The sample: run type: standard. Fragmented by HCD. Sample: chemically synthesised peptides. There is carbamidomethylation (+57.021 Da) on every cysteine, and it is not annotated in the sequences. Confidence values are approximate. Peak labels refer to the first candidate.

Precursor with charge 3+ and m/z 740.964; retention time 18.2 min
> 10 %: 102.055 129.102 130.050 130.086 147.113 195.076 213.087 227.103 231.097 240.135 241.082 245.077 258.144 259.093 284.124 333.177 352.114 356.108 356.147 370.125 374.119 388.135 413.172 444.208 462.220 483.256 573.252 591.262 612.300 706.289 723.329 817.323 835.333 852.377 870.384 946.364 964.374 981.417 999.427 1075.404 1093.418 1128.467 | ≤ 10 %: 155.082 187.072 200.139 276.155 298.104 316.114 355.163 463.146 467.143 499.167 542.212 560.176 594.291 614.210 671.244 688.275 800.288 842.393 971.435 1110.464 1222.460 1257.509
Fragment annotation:
| m/z | ion |
|---|---|
| 147.113 | y1 |
| 276.155 | y2 |
| 333.177 | y3 |
| 462.220 | y4 |
| 591.262 | y5 |
| 706.289 | y6 |
| 835.333 | y7 |
| 964.374 | y8 |
| 1093.418 | y9 |
| 1222.460 | y10 |
| 200.139 | b2 |
| 483.256 | b5 |
| 612.300 | b6 |
| 870.384 | b8 |
| 999.427 | b9 |
| 1128.467 | b10 |
| 1257.509 | b11 |
| 129.102 | y1-H2O |
| 130.086 | y1-NH3 |
| 258.144 | y2-H2O |
| 444.208 | y4-H2O |
| 573.252 | y5-H2O |
| 688.275 | y6-H2O |
| 817.323 | y7-H2O |
| 946.364 | y8-H2O |
| 1075.404 | y9-H2O |
| 240.135 | b3-NH3 |
| 594.291 | b6-H2O |
| 723.329 | b7-H2O |
| 852.377 | b8-H2O |
| 981.417 | b9-H2O |
| 1110.464 | b10-H2O |
| 842.393 | a8 |
| 971.435 | a9 |
| 155.082 | int. GP |
| 187.072 | int. EG |
| 227.103 | int. PE |
| 231.097 | int. EE-CO |
| 241.082 | int. EE-H2O |
| 245.077 | int. ED |
| 259.093 | int. EE |
| 284.124 | int. GPE |
| 298.104 | int. EEG-H2O |
| 316.114 | int. EEG |
| 355.163 | int. AGPE |
| 356.108 | int. EED-H2O |
| 356.147 | int. PEE |
| 370.125 | int. EEE-H2O |
| 374.119 | int. EED |
| 388.135 | int. EEE |
| 102.055 | immonium E |
Proposed peptide: KAGPEEEEEEEEEDEEGEK (prob. 0.99)
Modifications: none; Molecular formula: C88H133N21O46; Calculated monoisotopic mass: 2219.8714 Da; Matched intensity: 89%; Observed mass: 2219.870 Da; Residues the ladder does not order: K1-A2, G3-E5